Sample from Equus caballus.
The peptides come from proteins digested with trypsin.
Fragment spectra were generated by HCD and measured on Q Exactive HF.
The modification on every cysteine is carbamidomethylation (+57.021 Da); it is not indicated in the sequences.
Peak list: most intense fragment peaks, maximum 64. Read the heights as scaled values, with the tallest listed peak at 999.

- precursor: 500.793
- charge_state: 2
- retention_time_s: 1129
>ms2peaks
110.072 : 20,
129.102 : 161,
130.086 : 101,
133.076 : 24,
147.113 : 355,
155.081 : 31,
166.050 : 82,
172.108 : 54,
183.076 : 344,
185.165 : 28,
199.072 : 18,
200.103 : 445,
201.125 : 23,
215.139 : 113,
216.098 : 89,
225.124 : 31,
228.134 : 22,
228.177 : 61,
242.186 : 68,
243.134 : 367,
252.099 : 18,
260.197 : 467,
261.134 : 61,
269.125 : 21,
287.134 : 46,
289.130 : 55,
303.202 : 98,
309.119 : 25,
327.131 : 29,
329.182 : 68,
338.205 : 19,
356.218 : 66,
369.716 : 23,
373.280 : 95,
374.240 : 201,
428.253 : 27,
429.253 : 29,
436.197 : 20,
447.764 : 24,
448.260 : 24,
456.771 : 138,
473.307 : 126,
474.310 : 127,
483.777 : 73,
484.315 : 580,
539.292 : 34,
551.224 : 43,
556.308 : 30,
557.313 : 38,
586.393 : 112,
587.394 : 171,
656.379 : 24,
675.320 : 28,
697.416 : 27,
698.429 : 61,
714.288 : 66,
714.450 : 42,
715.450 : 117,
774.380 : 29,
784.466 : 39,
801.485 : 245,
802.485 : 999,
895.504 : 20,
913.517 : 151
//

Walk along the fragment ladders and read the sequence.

For the precursor at m/z 500.793 in charge state 2+, the neutral mass is 999.571 Da.

y ions in order from the C-terminus, measured from water plus a proton (19.018):
y1 147.113: +128.095 = K
y ion 303.202: +156.089 = a mass that would fit R, or G + V
y ion 374.240: +71.038 = A
y ion 473.307: +99.067 = V
y ion 586.393: +113.086 = L/I
y ion 714.450: +128.057 = Q
y ion 801.485: +87.035 = S
From the end of the y ladder to the whole peptide (MH+): 199.09 = a mass that would fit A + Q

For the b series, read from the N-terminus and start from a proton (1.007):
b2 200.103: +199.096 = a mass that would fit A + Q
b3 287.134: +87.031 = S

These steps get as far as (199.096 Da)SQLVA(156.089 Da)K, leaving the gaps open. Any L could be I.

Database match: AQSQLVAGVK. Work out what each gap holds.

199.096: AQ, 199.096 by calculation
156.089: GV, 156.090 by calculation
Calculated mass 999.571 Da; observed 999.571 Da.

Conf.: 0.99
Assignments: {"y1-H2O+": 129.102, "y1-NH3+": 130.086, "y1+": 147.113, "a2+": 172.108, "b2-NH3+": 183.076, "b2+": 200.103, "internal-VAG": 228.134, "b3-H2O+": 269.125, "b3+": 287.134, "y3+": 303.202, "internal-SQL": 329.182, "y4+": 374.240, "internal-SQLV": 428.253, "y5+": 473.307, "y6+": 586.393, "y7+": 714.450, "y8+": 801.485}